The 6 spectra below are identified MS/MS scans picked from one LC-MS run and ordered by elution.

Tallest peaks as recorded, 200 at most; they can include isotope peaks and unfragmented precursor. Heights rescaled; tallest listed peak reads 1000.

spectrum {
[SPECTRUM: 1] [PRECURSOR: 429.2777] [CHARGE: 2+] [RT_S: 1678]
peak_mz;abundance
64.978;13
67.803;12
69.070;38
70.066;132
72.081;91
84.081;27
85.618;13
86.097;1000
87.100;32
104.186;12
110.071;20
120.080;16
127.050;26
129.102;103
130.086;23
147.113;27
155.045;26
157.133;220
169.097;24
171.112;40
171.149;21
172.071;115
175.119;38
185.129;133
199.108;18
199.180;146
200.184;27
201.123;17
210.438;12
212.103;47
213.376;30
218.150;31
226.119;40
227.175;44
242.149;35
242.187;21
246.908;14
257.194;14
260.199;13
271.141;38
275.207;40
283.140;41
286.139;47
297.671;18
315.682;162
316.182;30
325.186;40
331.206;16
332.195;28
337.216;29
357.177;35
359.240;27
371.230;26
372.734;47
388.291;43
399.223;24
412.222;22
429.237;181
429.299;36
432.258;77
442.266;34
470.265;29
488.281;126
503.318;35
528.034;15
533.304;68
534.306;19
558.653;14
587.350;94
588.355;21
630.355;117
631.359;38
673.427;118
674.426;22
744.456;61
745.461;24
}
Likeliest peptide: IAGLDIKK (confidence 99%)
Bonds covered: 7 of 7
Peak identities: 84.081 [imm(K-NH3)]; 86.097 [imm(L/I)]; 87.100 [imm(L/I) isotope]; 129.102 [y1-H2O]; 130.086 [y1-NH3]; 147.113 [y1]; 157.133 [a2]; 171.112 [int. GL]; 185.129 [b2]; 242.149 [b3]; 242.187 [int. IK]; 257.194 [y2-H2O]; 275.207 [y2]; 286.139 [int. GLD]; 337.216 [y6 2+]; 357.177 [int. AGLD]; 372.734 [y7 2+]; 388.291 [y3]; 399.223 [int. GLDI]; 442.266 [a5]; 470.265 [b5]; 503.318 [y4]; 673.427 [y6]; 674.426 [y6 isotope]; 744.456 [y7]; 745.461 [y7 isotope]

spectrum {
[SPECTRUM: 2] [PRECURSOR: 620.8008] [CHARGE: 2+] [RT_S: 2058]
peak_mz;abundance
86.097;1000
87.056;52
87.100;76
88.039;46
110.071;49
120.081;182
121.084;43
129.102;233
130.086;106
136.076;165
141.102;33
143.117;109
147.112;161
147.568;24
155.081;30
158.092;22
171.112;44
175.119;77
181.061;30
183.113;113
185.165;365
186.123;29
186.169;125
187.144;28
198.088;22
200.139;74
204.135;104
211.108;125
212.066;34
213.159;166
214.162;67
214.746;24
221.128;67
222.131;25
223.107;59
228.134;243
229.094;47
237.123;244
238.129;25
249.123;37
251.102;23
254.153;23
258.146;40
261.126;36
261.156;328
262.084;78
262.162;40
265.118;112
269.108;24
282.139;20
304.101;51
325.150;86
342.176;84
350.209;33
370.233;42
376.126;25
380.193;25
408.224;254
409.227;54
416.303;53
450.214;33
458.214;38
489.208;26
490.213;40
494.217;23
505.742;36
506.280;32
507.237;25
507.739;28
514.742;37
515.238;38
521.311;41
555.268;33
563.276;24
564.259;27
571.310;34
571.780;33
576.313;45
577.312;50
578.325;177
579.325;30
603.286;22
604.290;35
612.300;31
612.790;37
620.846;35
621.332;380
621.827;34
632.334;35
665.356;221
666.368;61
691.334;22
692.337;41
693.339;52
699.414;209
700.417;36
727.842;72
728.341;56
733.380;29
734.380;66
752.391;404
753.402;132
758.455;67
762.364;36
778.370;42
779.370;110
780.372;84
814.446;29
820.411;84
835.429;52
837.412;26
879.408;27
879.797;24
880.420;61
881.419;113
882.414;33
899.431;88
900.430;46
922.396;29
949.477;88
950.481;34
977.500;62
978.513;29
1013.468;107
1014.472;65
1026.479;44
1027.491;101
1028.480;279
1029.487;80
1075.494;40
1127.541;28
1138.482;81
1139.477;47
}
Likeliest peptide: LNNM[Oxidation]SSGLFGGK (confidence 99%)
Bonds covered: 11 of 11
Peak identities: 86.097 [imm(L/I)]; 87.056 [imm(N)]; 87.100 [imm(L/I) isotope]; 120.081 [imm(F)]; 121.084 [imm(F) isotope]; 129.102 [y1-H2O]; 130.086 [y1-NH3]; 143.117 [int. GL-CO]; 147.112 [y1]; 171.112 [int. GL]; 186.123 [y2-H2O]; 200.139 [a2]; 204.135 [y2]; 211.108 [b2-NH3]; 228.134 [b2]; 229.094 [int. NN]; 258.146 [int. SGL]; 261.156 [y3]; 262.084 [int. NM[Oxidation]]; 325.150 [b3-NH3]; 342.176 [b3]; 376.126 [int. NNM[Oxidation]]; 408.224 [y4]; 409.227 [y4 isotope]; 450.214 [y9 2+]; 489.208 [b4]; 507.237 [y10 2+]; 507.739 [y10 2+ isotope]; 521.311 [y5]; 564.259 [y11 2+]; 578.325 [y6]; 579.325 [y6 isotope]; 612.300 [precursor-NH3 2+]; 665.356 [y7]; 734.380 [y8-H2O]; 752.391 [y8]; 835.429 [y9-CH4SO]; 881.419 [y9-H2O]; 899.431 [y9]; 900.430 [y9 isotope]; 1013.468 [y10]; 1014.472 [y10 isotope]
Probably mixed in: VIFTSDATTQR (2+), giving 175.119 [y1]; 213.159 [b2]; 691.334 [y6]; 778.370 [y7]; 879.408 [y8]; 1026.479 [y9]

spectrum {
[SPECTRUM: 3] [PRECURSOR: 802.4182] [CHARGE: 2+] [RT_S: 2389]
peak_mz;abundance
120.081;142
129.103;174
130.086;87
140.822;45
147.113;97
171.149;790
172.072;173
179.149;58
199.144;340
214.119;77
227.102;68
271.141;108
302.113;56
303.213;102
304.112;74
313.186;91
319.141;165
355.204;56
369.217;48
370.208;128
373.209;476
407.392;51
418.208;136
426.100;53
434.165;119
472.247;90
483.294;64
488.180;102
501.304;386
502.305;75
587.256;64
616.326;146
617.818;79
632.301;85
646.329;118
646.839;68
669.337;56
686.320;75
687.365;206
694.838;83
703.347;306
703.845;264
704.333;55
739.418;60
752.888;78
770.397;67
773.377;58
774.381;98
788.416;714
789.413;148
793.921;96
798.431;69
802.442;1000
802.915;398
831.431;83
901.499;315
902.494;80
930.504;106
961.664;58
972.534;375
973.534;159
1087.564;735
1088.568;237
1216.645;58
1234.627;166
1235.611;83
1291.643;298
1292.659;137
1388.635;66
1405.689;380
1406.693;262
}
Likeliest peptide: VVNGFDAITADKPEK (confidence 99%)
Bonds covered: 13 of 14
Peak identities: 120.081 [imm(F)]; 129.103 [y1-H2O]; 130.086 [y1-NH3]; 147.113 [y1]; 171.149 [a2]; 172.072 [int. NG]; 199.144 [b2]; 214.119 [int. VN]; 227.102 [int. PE]; 271.141 [int. VNG]; 313.186 [b3]; 319.141 [int. NGF]; 370.208 [b4]; 373.209 [y3]; 418.208 [int. VNGF]; 434.165 [int. NGFD]; 483.294 [y4-H2O]; 501.304 [y4]; 502.305 [y4 isotope]; 616.326 [y5]; 617.818 [y11 2+]; 632.301 [b6]; 646.329 [y12 2+]; 686.320 [b7-NH3]; 687.365 [y6]; 694.838 [y13-NH3 2+]; 703.347 [b7]; 752.888 [y14 2+]; 770.397 [y7-H2O]; 788.416 [y7]; 789.413 [y7 isotope]; 901.499 [y8]; 902.494 [y8 isotope]; 972.534 [y9]; 973.534 [y9 isotope]; 1087.564 [y10]; 1088.568 [y10 isotope]; 1234.627 [y11]; 1291.643 [y12]; 1405.689 [y13]; 1406.693 [y13 isotope]

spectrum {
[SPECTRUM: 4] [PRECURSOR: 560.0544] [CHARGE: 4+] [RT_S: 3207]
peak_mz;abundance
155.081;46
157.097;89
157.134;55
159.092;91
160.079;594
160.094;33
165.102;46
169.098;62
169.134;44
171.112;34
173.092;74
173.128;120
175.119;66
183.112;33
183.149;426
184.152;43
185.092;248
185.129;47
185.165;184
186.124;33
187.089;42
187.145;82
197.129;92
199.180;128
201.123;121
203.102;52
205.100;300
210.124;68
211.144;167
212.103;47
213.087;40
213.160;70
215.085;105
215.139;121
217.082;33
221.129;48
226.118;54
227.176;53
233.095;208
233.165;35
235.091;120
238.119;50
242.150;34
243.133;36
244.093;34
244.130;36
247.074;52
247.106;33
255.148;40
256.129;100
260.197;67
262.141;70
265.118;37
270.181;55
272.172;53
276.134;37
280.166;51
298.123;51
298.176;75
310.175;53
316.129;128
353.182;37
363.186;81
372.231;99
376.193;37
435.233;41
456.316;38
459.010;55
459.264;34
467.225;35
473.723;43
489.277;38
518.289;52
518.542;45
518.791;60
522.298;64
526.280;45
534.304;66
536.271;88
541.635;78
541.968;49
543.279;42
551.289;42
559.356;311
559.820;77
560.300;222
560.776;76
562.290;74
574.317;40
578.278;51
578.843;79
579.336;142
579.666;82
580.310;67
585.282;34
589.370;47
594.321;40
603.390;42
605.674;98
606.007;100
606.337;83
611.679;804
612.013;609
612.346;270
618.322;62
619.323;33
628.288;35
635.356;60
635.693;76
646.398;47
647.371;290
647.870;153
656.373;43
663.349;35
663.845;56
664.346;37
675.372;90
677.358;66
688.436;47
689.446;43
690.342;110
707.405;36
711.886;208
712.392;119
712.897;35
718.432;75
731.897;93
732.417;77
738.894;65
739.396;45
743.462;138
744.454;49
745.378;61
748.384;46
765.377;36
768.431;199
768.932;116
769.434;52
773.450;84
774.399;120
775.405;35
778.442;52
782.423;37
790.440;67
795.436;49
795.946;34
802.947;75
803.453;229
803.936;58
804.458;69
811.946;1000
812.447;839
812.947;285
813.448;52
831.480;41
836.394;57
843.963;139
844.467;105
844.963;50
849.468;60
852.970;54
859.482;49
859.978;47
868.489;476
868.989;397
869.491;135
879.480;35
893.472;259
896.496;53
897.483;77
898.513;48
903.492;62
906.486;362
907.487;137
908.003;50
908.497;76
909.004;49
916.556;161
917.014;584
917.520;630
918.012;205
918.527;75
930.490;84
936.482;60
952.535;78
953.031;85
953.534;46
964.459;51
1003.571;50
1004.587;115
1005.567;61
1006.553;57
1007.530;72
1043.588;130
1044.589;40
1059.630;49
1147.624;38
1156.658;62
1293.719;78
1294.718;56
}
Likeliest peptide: MTTAPLSLEHIIRPSNLTDK (confidence 99%)
Bonds covered: 15 of 19
Peak identities: 157.097 [int. PS-CO]; 169.098 [int. AP]; 173.092 [y3-H2O 2+]; 173.128 [int. LS-CO]; 183.112 [int. LS-H2O]; 183.149 [int. PL-CO]; 184.152 [int. PL-CO isotope]; 185.092 [int. PS]; 187.145 [int. LT-CO]; 197.129 [int. LT-H2O]; 199.180 [int. II-CO]; 201.123 [int. LS]; 203.102 [int. TT]; 205.100 [a2]; 211.144 [int. PL]; 215.085 [b2-H2O]; 215.139 [int. LT]; 217.082 [int. TD]; 227.176 [int. II]; 233.095 [b2]; 243.133 [int. LE]; 244.130 [y2-H2O]; 262.141 [y2]; 280.166 [int. PLS-H2O]; 298.176 [int. PLS]; 316.129 [b3-H2O]; 363.186 [y3]; 467.225 [int. SLEH]; 522.298 [y9 2+]; 541.635 [y14 3+]; 541.968 [y14 3+ isotope]; 578.843 [y10 2+]; 579.336 [y15 3+]; 579.666 [y15 3+ isotope]; 611.679 [y16 3+]; 612.013 [y16 3+ isotope]; 612.346 [y16 3+ 2nd isotope]; 635.356 [y17 3+]; 635.693 [y17 3+ isotope]; 647.371 [y11 2+]; 647.870 [y11 2+ isotope]; 677.358 [y6]; 711.886 [y12 2+]; 712.392 [y12 2+ isotope]; 712.897 [y12 2+ 2nd isotope]; 732.417 [b13 2+]; 768.431 [y13 2+]; 768.932 [y13 2+ isotope]; 769.434 [y13 2+ 2nd isotope]; 774.399 [y7]; 775.405 [y7 isotope]; 802.947 [y14-H2O 2+]; 811.946 [y14 2+]; 812.447 [y14 2+ isotope]; 812.947 [y14 2+ 2nd isotope]; 813.448 [y14 2+ 3rd isotope]; 859.482 [y15-H2O 2+]; 859.978 [y15-H2O 2+ isotope]; 868.489 [y15 2+]; 868.989 [y15 2+ isotope]; 869.491 [y15 2+ 2nd isotope]; 908.003 [y16-H2O 2+]; 908.497 [y16-H2O 2+ isotope]; 909.004 [y16-H2O 2+ 2nd isotope]; 917.014 [y16 2+]; 917.520 [y16 2+ isotope]; 930.490 [y8]; 952.535 [y17 2+]; 953.031 [y17 2+ isotope]; 953.534 [y17 2+ 2nd isotope]; 1043.588 [y9]; 1044.589 [y9 isotope]; 1156.658 [y10]; 1293.719 [y11]; 1294.718 [y11 isotope]
Probably mixed in: IVGMALVYPR (2+), giving 175.119 [y1]; 213.160 [b2]; 270.181 [b3]; 272.172 [y2]; 435.233 [y3]; 534.304 [y4]; 849.468 [y7]; 906.486 [y8]

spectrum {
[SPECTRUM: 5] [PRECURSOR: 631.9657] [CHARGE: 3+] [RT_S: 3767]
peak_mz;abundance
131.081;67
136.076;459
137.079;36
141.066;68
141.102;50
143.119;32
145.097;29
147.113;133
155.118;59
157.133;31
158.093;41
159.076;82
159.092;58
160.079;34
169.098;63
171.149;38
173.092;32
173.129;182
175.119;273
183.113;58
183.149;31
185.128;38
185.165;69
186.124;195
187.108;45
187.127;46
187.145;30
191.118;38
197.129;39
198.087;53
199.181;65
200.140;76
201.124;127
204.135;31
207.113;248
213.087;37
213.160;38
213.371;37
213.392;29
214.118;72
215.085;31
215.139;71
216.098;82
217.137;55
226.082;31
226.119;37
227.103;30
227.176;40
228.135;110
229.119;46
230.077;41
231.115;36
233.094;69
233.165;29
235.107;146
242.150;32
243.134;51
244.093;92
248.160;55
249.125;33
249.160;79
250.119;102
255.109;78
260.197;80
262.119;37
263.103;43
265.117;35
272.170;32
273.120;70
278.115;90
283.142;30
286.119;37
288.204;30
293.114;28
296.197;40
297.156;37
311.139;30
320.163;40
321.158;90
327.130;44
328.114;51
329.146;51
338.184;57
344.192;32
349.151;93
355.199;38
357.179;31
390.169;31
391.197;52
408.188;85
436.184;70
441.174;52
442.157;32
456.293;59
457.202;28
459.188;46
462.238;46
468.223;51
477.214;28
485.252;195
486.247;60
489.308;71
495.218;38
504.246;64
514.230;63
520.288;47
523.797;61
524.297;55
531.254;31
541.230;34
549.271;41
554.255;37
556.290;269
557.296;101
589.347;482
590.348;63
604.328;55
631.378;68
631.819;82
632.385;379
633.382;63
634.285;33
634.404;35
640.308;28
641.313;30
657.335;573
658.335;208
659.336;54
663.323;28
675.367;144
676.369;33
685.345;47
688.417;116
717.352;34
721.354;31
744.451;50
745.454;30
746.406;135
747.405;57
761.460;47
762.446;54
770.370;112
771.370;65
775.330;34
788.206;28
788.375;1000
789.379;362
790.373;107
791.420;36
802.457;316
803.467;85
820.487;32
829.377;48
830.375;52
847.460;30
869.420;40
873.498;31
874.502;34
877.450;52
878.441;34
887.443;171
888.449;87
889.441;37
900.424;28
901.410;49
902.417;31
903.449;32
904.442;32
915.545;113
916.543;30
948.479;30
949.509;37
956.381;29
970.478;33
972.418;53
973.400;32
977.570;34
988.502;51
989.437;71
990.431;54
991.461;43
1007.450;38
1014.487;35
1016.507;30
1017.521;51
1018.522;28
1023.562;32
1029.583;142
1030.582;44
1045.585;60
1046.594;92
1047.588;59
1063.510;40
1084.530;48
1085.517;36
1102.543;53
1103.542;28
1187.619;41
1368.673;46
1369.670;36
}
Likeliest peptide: GTNYLNENTVMTAFYR (confidence 99%)
Bonds covered: 14 of 15
Peak identities: 131.081 [a2]; 136.076 [imm(Y)]; 137.079 [imm(Y) isotope]; 141.066 [b2-H2O]; 145.097 [int. TA-CO]; 158.093 [y1-NH3]; 159.076 [b2]; 173.092 [int. TA]; 173.129 [int. TV-CO]; 175.119 [y1]; 183.113 [int. TV-H2O]; 198.087 [int. TN-H2O]; 200.140 [int. LN-CO]; 201.124 [int. TV]; 215.085 [int. MT-H2O]; 216.098 [int. TN]; 226.082 [int. NE-H2O]; 228.135 [int. LN]; 231.115 [int. VM]; 233.094 [int. MT]; 243.134 [y3 2+]; 244.093 [int. NE]; 250.119 [int. NY-CO]; 255.109 [b3-H2O]; 273.120 [b3]; 278.115 [int. NY]; 311.139 [int. FY]; 320.163 [y5-H2O 2+]; 321.158 [y2-NH3]; 338.184 [y2]; 357.179 [int. LNE]; 391.197 [int. NYL]; 408.188 [a4]; 436.184 [b4]; 459.188 [int. NENT]; 468.223 [y3-NH3]; 485.252 [y3]; 486.247 [y8-NH3 2+]; 531.254 [b5-H2O]; 549.271 [b5]; 556.290 [y4]; 557.296 [y4 isotope]; 640.308 [y5-NH3]; 657.335 [y5]; 658.335 [y5 isotope]; 659.336 [y5 2nd isotope]; 663.323 [b6]; 721.354 [y12-NH3 2+]; 770.370 [y6-H2O]; 771.370 [y6-H2O isotope]; 775.330 [b7-NH3]; 788.375 [y6]; 789.379 [y6 isotope]; 869.420 [y7-H2O]; 887.443 [y7]; 888.449 [y7 isotope]; 970.478 [y8-H2O]; 988.502 [y8]; 989.437 [b9-H2O]; 1007.450 [b9]; 1084.530 [y9-H2O]; 1085.517 [y9-NH3]; 1102.543 [y9]; 1103.542 [y9 isotope]

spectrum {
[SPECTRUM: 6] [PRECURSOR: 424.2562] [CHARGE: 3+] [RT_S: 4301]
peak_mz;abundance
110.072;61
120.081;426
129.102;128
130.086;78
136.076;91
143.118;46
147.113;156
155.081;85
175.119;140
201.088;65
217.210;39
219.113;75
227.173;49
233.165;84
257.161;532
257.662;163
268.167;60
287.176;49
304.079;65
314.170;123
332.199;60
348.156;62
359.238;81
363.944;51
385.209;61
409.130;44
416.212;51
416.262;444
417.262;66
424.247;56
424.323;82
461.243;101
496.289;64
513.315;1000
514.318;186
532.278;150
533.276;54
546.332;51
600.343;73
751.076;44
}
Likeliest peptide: LFAELAIPGLAR (confidence 99%)
Bonds covered: 6 of 11
Peak identities: 120.081 [imm(F)]; 155.081 [int. PG]; 175.119 [y1]; 201.088 [int. AE]; 219.113 [int. FA]; 233.165 [a2]; 257.161 [y5 2+]; 257.662 [y5 2+ isotope]; 268.167 [int. IPG]; 314.170 [int. AEL]; 332.199 [b3]; 348.156 [int. FAE]; 359.238 [y3]; 385.209 [int. AELA]; 416.262 [y4]; 417.262 [y4 isotope]; 461.243 [b4]; 496.289 [y5-NH3]; 513.315 [y5]; 514.318 [y5 isotope]

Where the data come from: Derived from Maribacter sp. MAR_2009_72. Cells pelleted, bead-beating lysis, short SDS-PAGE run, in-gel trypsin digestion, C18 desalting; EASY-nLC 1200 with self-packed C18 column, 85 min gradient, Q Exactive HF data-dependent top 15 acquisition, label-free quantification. Sample details: strain: MAR_2009_72 (DSM 29384); material: cells; medium: HaHa_100V with 0.3 g/L casamino acids; treatment: galactose; dose: 2 g/L; time: harvest at OD600 0.25. The protein sample was treated with trypsin for digestion. Instrument: Q Exactive HF; fragmentation: HCD.